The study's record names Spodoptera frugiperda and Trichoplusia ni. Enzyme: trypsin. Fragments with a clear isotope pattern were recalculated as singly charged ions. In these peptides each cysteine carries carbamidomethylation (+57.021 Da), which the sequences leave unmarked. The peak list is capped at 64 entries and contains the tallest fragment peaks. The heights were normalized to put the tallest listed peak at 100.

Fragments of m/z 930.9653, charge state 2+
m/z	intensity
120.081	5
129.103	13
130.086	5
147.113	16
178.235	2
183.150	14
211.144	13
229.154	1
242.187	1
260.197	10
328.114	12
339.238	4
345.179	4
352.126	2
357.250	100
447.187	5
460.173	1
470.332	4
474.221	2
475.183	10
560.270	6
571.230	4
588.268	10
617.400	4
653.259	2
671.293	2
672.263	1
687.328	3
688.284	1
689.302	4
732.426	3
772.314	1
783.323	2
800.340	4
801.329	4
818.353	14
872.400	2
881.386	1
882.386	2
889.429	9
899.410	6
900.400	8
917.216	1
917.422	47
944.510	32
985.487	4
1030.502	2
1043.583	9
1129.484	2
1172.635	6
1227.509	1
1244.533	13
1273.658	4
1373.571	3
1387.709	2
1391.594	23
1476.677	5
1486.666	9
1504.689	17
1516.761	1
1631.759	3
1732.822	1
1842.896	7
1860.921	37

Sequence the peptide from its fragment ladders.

From precursor m/z 930.9653 and charge 2+, the neutral mass comes to 1859.916 Da.

y series, C-terminal end first, starting from the mass of water plus a proton (19.018):
y1 147.113: +128.095 = K
y2 260.197: +113.084 = L/I
y3 357.250: +97.053 = P
y4 470.332: +113.082 = L/I
y5 617.400: +147.068 = F
y6 732.426: +115.026 = D
y8 944.510: +212.084 = maybe D + P; order not shown
y9 1043.583: +99.073 = V
y10 1172.635: +129.052 = E
y12 1387.709: +215.074 = maybe N + T, or Q + S; order not shown
y13 1516.761: +129.052 = E
y15 1732.822: +216.061 = maybe D + T, or E + S; order not shown
End of the y ladder to MH+: 128.10 = K

b series, N-terminal residue first, counted from a proton (1.007):
b ion 345.179: +344.172 = an open gap
b ion 474.221: +129.042 = E
b ion 588.268: +114.047 = N
b ion 689.302: +101.034 = T
b ion 818.353: +129.051 = E
b ion 917.422: +99.069 = V
b ion 1129.484: +212.062 = maybe D + P; order not shown
b ion 1391.594: +262.110 = maybe D + F; order not shown
b ion 1504.689: +113.095 = L/I
The whole peptide (MH+ - H2O) lies 338.22 above the last b ion, matching an open gap

Sequence with mass gaps: K(216.061 Da)ENTEV(212.062 Da)DFLPLK. L is written for L/I.

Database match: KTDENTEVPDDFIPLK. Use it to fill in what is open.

The gap of 216.061 is TD, calculated 216.075.
The gap of 212.062 is PD, calculated 212.080.
Whole peptide: calculated 1859.915 Da, measured 1859.916.

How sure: 99%
Peak assignments: immonium F 120.081, y1-H2O 129.103, y1-NH3 130.086, y1 147.113, internal IP-CO 183.150, internal IP 211.144, y2-H2O 242.187, y2 260.197, internal PDD 328.114, y3-H2O 339.238, b3 345.179, y3 357.250, y4 470.332, b4 474.221, internal PDDF 475.183, a5 560.270, b5-NH3 571.230, b5 588.268, y5 617.400, b6-H2O 671.293, b6 689.302, y6 732.426, b7-H2O 800.340, b7-NH3 801.329, b7 818.353, a8 889.429, b8-H2O 899.410, b8-NH3 900.400, b8 917.422, y8 944.510, y9 1043.583, b10 1129.484, y10 1172.635, b11-NH3 1227.509, b11 1244.533, y11 1273.658, b12-H2O 1373.571, y12 1387.709, b12 1391.594, b13-H2O 1486.666, b13 1504.689, y13 1516.761, y14 1631.759, y15 1732.822, precursor 1860.921